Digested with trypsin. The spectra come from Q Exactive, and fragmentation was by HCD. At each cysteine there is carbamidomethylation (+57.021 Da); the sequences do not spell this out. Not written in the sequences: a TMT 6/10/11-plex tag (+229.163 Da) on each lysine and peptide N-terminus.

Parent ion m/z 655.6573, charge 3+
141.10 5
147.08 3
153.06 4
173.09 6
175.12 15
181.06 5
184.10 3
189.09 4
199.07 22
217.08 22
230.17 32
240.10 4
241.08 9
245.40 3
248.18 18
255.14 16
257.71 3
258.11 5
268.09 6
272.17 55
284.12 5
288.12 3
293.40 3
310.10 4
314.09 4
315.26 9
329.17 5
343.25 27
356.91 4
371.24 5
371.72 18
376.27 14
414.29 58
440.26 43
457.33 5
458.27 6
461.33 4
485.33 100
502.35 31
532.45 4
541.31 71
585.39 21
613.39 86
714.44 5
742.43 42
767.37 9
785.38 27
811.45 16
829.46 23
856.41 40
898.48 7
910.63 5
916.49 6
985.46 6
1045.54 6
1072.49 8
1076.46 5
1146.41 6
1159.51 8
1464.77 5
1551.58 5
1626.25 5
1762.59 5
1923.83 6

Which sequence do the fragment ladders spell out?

Since the precursor at m/z 655.6573 has charge 3+, its neutral mass is 1963.950 Da.

y series | from C-terminus | start H2O + H+ (19.018):
y1 175.12: +156.10 = R
y2 272.17: +97.05 = P
y3 371.24: +99.07 = V
y4 458.27: +87.03 = S
What remains between the final y ion and the whole peptide (MH+)? 1506.69 = unidentified residues

With a proton (1.007) as the starting point, the b ladder from the N-terminus reads:
b1 343.25: +342.24 = L/I with the terminal +229.16
b2 414.29: +71.04 = A
b3 485.33: +71.04 = A
b4 613.39: +128.06 = Q
b5 742.43: +129.04 = E
b6 829.46: +87.03 = S
b7 916.49: +87.03 = S
b8 1045.54: +129.05 = E

The complement of y 458.27 lies 462.15 from b 1045.54: unidentified residues

That gives LAAQESSE<462.15>SVPR; these steps do not settle the rest. Each L may be isoleucine.

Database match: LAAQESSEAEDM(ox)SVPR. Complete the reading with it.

The gap of 462.15 is AEDM(ox), calculated 462.142.
The peptide's calculated mass is 1963.936 Da.

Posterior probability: 0.90
Fragment assignments:
y(1)	175.12
internal ES-CO	189.09
internal ES-H2O	199.07
internal ES	217.08
whole tag	230.17
internal QE-H2O	240.10
y(2)-NH3	255.14
internal QE	258.11
y(2)	272.17
internal SEA	288.12
a(1)	315.26
b(1)	343.25
y(3)	371.24
b(2)	414.29
y(4)-H2O	440.26
a(3)	457.33
y(4)	458.27
b(3)	485.33
y(5)-CH4SO	541.31
a(4)	585.39
b(4)	613.39
a(5)	714.44
b(5)	742.43
y(7)-CH4SO	785.38
b(6)-H2O	811.45
b(6)	829.46
y(8)-CH4SO	856.41
b(7)-H2O	898.48
b(7)	916.49
y(9)-CH4SO	985.46
b(8)	1045.54
y(10)-CH4SO	1072.49